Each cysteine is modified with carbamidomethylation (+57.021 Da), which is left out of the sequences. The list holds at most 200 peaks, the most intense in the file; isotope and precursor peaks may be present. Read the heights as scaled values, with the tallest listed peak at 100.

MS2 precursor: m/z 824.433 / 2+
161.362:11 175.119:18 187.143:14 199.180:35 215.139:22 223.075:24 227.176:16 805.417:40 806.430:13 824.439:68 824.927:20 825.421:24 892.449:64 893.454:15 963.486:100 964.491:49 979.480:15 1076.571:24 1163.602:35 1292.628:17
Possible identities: {"LLEESIASPEEFKR": "99%"}
PTMs: none | Elemental formula: C73H118N18O25 | Theoretical neutral mass: 1646.8516 Da | Bonds covered: 7 of 13 | Protein: Small ribosomal subunit protein bS1 (rpsA, O67462) | Taxon: Aquifex aeolicus | Precursor neutral mass: 1646.851 Da | Order not shown by the fragments: P9-K13
Fragment assignments: y1 (175.119); y6 (805.417); y7 (892.449); y8 (963.486); y9 (1076.571); y10 (1163.602); b2 (227.176); a2 (199.180); y7 isotope (893.454); y8 isotope (964.491)

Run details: Biological source: Aquifex aeolicus. Sample details: strain: VF5; material: cells; medium: SME mineral medium with thiosulfate under H2/CO2; time: late exponential phase; extract: total protein extract (5% SDS), S-Trap digestion. Peptides were produced with trypsin as the protease. Note that the data were acquired on Q Exactive with HCD fragmentation.